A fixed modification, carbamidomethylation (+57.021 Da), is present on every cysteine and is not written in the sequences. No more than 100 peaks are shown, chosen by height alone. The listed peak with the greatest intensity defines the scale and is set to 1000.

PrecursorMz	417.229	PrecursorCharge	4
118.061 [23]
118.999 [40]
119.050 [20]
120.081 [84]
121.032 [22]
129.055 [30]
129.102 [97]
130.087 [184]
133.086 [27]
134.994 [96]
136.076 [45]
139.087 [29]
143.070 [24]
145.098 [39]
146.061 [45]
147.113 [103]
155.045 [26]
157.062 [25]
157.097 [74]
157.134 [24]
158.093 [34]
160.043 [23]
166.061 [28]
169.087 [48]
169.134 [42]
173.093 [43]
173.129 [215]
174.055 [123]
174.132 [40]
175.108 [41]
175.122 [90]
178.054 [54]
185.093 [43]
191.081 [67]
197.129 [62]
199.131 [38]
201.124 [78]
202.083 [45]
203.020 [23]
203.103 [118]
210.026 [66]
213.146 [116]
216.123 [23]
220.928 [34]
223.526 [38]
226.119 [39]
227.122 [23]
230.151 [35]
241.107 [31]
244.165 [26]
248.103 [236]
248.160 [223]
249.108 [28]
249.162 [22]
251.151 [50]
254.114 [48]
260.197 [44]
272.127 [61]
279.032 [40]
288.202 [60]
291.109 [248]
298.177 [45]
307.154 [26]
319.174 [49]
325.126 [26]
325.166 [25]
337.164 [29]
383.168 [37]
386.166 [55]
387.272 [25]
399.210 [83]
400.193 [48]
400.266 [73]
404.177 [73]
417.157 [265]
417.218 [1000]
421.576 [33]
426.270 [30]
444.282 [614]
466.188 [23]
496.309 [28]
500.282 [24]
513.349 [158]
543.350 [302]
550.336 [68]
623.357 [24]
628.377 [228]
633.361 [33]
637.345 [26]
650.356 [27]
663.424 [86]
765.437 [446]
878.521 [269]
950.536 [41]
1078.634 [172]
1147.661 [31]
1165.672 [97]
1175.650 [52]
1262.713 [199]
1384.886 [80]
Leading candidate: TTSNPSSILHDLPRK (near certain, 99%)
PTMs: none
Molecular formula: C71H120N22O24
Share of listed intensity explained: 29%
Cleavages seen: 11 of 14
From protein: Nucleolar protein NET1 (NET1, P47035)
Organism: Saccharomyces cerevisiae
Measured neutral mass: 1664.887 Da
Residues whose order the peaks leave open: S3-N4, P13-R14
Identified fragments:
y1+	147.113
y3+	400.266
y4+	513.349
y5+	628.377
y6+	765.437
y7+	878.521
y8++	496.309
y9+	1078.634
y10+	1165.672
y11+	1262.713
y11+++	421.576
b2+	203.103
b4+	404.177
y1-H2O+	129.102
y1-NH3+	130.087
y10-H2O+	1147.661
y11-NH3++	623.357
b2-H2O+	185.093
b3-H2O+	272.127
b4-H2O+	386.166
a2+	175.108

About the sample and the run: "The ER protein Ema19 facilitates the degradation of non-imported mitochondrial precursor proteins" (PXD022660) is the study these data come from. Organisms in this study: Chlamydomonas reinhardtii and Saccharomyces cerevisiae. Enzyme: trypsin. Instrument = Q Exactive HF. Fragments with a clear isotope pattern were recalculated as singly charged ions.